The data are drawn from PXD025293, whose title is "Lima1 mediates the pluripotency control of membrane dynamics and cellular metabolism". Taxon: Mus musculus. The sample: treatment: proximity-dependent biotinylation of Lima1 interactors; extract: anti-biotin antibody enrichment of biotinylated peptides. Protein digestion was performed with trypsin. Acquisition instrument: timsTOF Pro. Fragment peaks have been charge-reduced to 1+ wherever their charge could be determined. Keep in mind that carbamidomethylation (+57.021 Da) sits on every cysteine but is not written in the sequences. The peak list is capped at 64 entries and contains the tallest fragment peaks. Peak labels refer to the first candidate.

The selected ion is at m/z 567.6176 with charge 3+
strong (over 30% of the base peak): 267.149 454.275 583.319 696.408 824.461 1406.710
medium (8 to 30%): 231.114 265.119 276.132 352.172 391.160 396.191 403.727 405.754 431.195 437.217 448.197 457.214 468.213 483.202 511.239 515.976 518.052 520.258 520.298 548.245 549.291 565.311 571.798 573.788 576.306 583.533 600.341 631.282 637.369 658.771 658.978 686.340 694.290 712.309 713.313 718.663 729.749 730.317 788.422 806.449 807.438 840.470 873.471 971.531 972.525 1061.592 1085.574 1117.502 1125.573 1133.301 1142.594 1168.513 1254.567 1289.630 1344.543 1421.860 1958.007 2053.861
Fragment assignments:
m/z 454.28: y4+
m/z 583.32: y5+ +E
m/z 696.41: y6+ +L
m/z 824.46: y7+ +Q
m/z 971.53: y8+ +F
m/z 1085.57: y9+ +N
m/z 1142.59: y10+ +G
m/z 571.80: y10++
m/z 1406.71: y12+ +TY
m/z 396.19: b3+ +FFT
m/z 730.32: b6+ +YGN
m/z 565.31: y5-H2O+
m/z 806.45: y7-H2O+
m/z 807.44: y7-NH3+
m/z 403.73: y7-H2O++
m/z 1125.57: y10-NH3+
m/z 712.31: b6-H2O+
m/z 267.15: a2+
m/z 265.12: internal-TY
m/z 276.13: internal-FQ
m/z 437.22: internal-LEGH
Peptide call: FFTYGNFQLEGHLK (99%)
Modified residues: none
Calculated mass: 1699.8358 Da
Mass error: -2.9 ppm
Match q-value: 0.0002
Protein: Presequence protease, mitochondrial (Pitrm1, Q8K411)
Location: 265-278
Taxon: Mus musculus
Measured neutral mass: 1699.831 Da
Residues the ladder does not order: G11-K14